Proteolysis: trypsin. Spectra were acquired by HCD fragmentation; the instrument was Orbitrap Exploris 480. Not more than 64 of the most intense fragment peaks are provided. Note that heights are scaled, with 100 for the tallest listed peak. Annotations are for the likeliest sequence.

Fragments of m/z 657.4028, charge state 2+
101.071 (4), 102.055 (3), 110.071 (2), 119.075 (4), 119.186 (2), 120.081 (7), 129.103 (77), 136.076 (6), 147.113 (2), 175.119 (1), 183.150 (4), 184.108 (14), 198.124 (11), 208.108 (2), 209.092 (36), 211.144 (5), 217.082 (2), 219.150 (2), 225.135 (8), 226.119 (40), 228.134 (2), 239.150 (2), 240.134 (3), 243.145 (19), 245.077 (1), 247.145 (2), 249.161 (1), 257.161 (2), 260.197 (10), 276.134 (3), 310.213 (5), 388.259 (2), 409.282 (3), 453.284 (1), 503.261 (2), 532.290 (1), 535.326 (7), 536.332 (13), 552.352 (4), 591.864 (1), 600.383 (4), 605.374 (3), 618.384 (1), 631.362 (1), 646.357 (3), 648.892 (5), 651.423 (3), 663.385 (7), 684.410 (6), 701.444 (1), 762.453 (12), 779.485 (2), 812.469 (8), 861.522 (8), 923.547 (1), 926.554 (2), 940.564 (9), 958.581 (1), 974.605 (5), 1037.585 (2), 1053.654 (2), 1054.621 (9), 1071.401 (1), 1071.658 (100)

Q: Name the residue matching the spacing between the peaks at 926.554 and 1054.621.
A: The interval measures 128.067 and matches glutamine (Q), residue mass 128.059.

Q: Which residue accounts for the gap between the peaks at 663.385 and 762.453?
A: A residue mass of 99.068, that of valine (V), matches the observed gap of 99.068.

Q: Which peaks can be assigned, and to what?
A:
y2	260.197
y3	388.259
y4	535.326
y5	663.385
y6	762.453
y7	861.522
y8	974.605
y9	1071.658
y9²⁺	536.332
y10²⁺	600.383
b2	243.145
b4	453.284
b5	552.352
b6	651.423
b7	779.485
b8	926.554
b9	1054.621
b10²⁺	591.864
y5-NH3	646.357
b2-H2O	225.135
b2-NH3	226.119
b9-NH3	1037.585
p-NH3²⁺	648.892
internal-PL-CO	183.150
internal-PL	211.144
internal-VQ	228.134
internal-QK	257.161
internal-QF	276.134
internal-PLV	310.213
internal-PLVV	409.282
internal-VQFQ	503.261
internal-QFQK	532.290
internal-PLVVQF	684.410
imm. Q	101.071
imm. F	120.081

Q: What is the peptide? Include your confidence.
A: NKPLVVQFQKL - near certain

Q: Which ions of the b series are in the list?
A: b2, b4, b5, b6, b7, b8, b9 and b10.

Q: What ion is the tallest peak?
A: m/z 1071.658 is assigned as y9, that is, the last 9 residues (PLVVQFQKL), charge 1+.